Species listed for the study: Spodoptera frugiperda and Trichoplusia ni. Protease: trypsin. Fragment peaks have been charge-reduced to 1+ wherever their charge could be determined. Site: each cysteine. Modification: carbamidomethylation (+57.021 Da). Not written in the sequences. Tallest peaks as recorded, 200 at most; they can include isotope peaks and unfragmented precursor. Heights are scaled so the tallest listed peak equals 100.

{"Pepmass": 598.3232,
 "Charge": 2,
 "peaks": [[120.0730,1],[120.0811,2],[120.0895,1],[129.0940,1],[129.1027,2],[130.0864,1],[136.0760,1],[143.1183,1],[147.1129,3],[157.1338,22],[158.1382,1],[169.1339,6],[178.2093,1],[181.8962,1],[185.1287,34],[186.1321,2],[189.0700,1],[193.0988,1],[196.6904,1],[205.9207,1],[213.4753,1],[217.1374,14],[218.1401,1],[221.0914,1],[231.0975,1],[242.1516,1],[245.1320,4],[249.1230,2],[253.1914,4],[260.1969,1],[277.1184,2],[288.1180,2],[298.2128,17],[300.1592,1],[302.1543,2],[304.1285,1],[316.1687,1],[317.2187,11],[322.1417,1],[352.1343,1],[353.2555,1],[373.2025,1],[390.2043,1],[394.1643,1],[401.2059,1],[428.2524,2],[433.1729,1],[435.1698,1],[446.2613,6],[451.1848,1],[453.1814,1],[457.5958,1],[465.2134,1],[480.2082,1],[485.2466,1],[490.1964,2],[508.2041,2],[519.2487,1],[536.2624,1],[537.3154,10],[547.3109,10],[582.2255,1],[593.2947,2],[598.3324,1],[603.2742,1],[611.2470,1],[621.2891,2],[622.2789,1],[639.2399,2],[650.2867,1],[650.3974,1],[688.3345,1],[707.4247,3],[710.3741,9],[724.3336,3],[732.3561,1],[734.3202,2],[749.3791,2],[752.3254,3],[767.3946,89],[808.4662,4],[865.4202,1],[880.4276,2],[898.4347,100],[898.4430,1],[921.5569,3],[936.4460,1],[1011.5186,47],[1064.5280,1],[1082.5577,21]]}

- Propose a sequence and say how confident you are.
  {"LAIMGYTEGIK": "99%"}

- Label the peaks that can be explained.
  129.1027 [y1-H2O] | 130.0864 [y1-NH3] | 136.0760 [imm. Y] | 147.1129 [y1] | 157.1338 [a2] | 158.1382 [a2 13C] | 185.1287 [b2] | 186.1321 [b2 13C] | 189.0700 [int MG] | 193.0988 [int GY-CO] | 217.1374 [int IM-CO] | 218.1401 [int IM-CO 13C] | 221.0914 [int GY] | 231.0975 [int TE] | 245.1320 [int IM] | 260.1969 [y2] | 288.1180 [int TEG] | 298.2128 [b3] | 302.1543 [int IMG] | 304.1285 [int GYT-H2O] | 316.1687 [int AIM] | 317.2187 [y3] | 322.1417 [int GYT] | 352.1343 [int MGY] | 394.1643 [int YTE] | 401.2059 [int TEGI] | 428.2524 [y4-H2O] | 446.2613 [y4] | 451.1848 [int GYTE] | 453.1814 [int MGYT] | 465.2134 [int IMGY] | 547.3109 [y5] | 710.3741 [y6] | 749.3791 [y7-H2O] | 767.3946 [y7] | 880.4276 [y8-H2O] | 898.4347 [y8] | 936.4460 [b9] | 1011.5186 [y9] | 1082.5577 [y10]

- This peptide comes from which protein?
  Tetratricopeptide repeat protein 4-like (LOC113494185, A0A7E5VIU9, Trichoplusia ni), residues 111 to 121.

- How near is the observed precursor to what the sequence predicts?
  The calculated m/z is 598.3232, so the error is 0.0 ppm.

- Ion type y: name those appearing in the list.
  y1, y2, y3, y4, y5, y6, y7, y8, y9 and y10.

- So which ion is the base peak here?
  The peak at m/z 898.4347 is the ion y8, which here means the last 8 residues (MGYTEGIK), charge 1+.